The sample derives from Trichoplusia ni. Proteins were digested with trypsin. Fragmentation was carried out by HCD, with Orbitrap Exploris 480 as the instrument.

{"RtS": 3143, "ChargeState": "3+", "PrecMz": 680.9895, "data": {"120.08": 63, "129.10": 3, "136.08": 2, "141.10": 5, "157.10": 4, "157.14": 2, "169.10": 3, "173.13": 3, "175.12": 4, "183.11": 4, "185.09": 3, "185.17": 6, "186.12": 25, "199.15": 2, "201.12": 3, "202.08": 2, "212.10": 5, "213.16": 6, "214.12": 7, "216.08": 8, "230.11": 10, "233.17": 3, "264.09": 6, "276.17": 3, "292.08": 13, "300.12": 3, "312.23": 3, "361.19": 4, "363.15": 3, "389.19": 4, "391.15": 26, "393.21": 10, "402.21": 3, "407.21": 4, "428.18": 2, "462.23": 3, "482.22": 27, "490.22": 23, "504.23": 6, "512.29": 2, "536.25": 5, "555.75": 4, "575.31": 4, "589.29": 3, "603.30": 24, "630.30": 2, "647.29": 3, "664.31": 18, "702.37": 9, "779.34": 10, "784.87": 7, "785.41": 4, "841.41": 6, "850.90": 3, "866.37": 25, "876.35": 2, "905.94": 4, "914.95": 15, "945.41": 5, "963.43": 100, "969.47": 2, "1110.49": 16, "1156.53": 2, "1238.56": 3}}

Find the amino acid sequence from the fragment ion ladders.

The precursor at m/z 680.9895, charge 3+, has a neutral mass of 2039.947 Da.

y series, C-terminal end first, starting from the mass of water plus a proton (19.018):
y1 175.12: +156.10 = R
y2 276.17: +101.05 = T
y3 407.21: +131.04 = M
y4 536.25: +129.04 = E
y5 664.31: +128.06 = Q
y6 779.34: +115.03 = D
y7 866.37: +87.03 = S
y8 963.43: +97.06 = P
y9 1110.49: +147.06 = F
y10 1238.56: +128.07 = Q
MH+ exceeds the last y ion by 802.39, corresponding to a stretch of undetermined residues

b series (read from the N-terminus; start 1.007, a proton):
b2 292.08: +291.07 = possibly C(+57.02) + M (order not shown)
b3 391.15: +99.07 = V
b4 490.22: +99.07 = V
b5 603.30: +113.08 = L/I
b6 702.37: +99.07 = V

Between the cleavages of b 702.37 and y 1238.56, by the precursor mass: 101.03 = T

Reading, N- to C-terminus: [291.07 Da]VVLVTQFPSDQEMTR (unresolved stretches are given as masses). L stands for leucine or isoleucine, which have the same mass.

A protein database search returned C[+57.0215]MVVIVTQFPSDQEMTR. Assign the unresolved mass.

291.07: C[+57.0215]M, 291.071 by calculation
The peptide's calculated mass is 2039.948 Da.

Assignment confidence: confident
Peak identities:
- y8, 963.43
- Imm-F, 120.08
- y8++, 482.22
- b3, 391.15
- y7, 866.37
- b5, 603.30
- b4, 490.22
- y5, 664.31
- y9, 1110.49
- b2, 292.08
- int TQ, 230.11
- y6, 779.34
- b6, 702.37
- int VI, 213.16
- int VI-CO, 185.17
- a2, 264.09
- int TQ-H2O, 212.10
- y4, 536.25
- y8-H2O, 945.41
- y1, 175.12
- b7-H2O, 785.41
- int PS-CO, 157.10
- y9++, 555.75
- int VT-H2O, 183.11
- a5, 575.31
- y3, 407.21
- int VT-CO, 173.13
- y10, 1238.56
- int VVI, 312.23
- int PS, 185.09
- a4, 462.23
- y2, 276.17
- a3, 363.15
- int VT, 201.12
- int PSD, 300.12
- y5-NH3, 647.29
- int VV, 199.15
- int PSDQ, 428.18